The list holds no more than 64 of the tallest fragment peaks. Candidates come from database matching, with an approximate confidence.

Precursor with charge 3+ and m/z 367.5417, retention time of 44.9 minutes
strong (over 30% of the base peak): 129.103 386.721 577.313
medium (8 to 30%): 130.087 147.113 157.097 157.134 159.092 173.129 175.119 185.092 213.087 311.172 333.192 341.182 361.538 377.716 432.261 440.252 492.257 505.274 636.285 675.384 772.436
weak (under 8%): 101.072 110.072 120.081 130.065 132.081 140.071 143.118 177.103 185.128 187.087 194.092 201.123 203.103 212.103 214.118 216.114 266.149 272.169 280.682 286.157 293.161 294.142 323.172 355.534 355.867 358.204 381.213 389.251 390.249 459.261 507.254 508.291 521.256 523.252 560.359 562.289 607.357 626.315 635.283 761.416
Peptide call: QTVPDKVWK [almost certain]
Formula: C51H81N13O14; Theoretical neutral mass: 1099.6026 Da; Intensity explained: 56%; Bond coverage: 6 of 8; Protein: Cadherin-13 (Cdh13, Q9WTR5); Protein's organism: Mus musculus; Residues the ladder does not order: Q1-V3
Labelled peaks: 101.07 (a_1), 129.10 (y_1-H2O), 130.09 (y_1-NH3), 147.11 (y_1), 159.09 (imm. W), 212.10 (b_2-H2O), 213.09 (b_2-NH3), 272.17 (y_4-NH3²⁺), 280.68 (y_4²⁺), 311.17 (b_3-H2O), 333.19 (y_2), 341.18 (int PDK), 361.54 (parent-H2O³⁺), 377.72 (y_6-H2O²⁺), 386.72 (y_6²⁺), 432.26 (y_3), 440.25 (int VPDK), 523.25 (b_5-H2O), 560.36 (y_4), 675.38 (y_5), 772.44 (y_6)

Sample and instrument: The sample material stems from Mus musculus. Sample details: genotype: wild type; health: healthy. Proteins were subjected to digestion with trypsin. Fragment spectra were generated by HCD and measured on Q Exactive HF-X.